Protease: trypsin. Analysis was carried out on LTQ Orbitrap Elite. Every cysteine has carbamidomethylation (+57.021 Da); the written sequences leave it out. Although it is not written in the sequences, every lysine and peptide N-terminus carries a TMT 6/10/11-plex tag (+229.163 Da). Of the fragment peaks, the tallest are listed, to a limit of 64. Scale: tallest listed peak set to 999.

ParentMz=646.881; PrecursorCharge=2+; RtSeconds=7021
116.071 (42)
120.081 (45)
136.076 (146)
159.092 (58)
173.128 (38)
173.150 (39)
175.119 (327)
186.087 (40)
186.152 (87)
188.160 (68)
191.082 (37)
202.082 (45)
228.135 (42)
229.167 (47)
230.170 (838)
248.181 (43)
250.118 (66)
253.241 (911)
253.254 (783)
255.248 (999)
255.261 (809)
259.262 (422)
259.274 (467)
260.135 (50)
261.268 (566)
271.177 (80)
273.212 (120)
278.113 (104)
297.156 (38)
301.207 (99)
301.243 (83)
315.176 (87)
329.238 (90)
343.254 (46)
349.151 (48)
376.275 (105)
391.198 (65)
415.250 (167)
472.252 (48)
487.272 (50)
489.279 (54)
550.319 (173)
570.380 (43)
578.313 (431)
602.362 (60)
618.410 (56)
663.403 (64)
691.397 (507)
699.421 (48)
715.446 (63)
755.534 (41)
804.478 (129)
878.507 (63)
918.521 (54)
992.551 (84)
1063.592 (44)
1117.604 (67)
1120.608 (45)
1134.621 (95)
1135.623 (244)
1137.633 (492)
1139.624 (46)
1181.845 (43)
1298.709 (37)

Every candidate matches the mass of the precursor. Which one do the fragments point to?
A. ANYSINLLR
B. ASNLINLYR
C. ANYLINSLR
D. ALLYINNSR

C, namely ANYLINSLR.

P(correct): 99%
Assignments: y1 = 175.119, y4 = 489.279, y5 = 602.362, y6 = 715.446, y7 = 878.507, y8 = 992.551, b1 = 301.207, b2 = 415.250, b3 = 578.313, b4 = 691.397, b5 = 804.478, b6 = 918.521, y2-NH3 = 271.177, y4-NH3 = 472.252, a1 = 273.212, a3 = 550.319, a4 = 663.403, internal-NYL = 391.198, Imm-Y = 136.076, tag ion = 230.170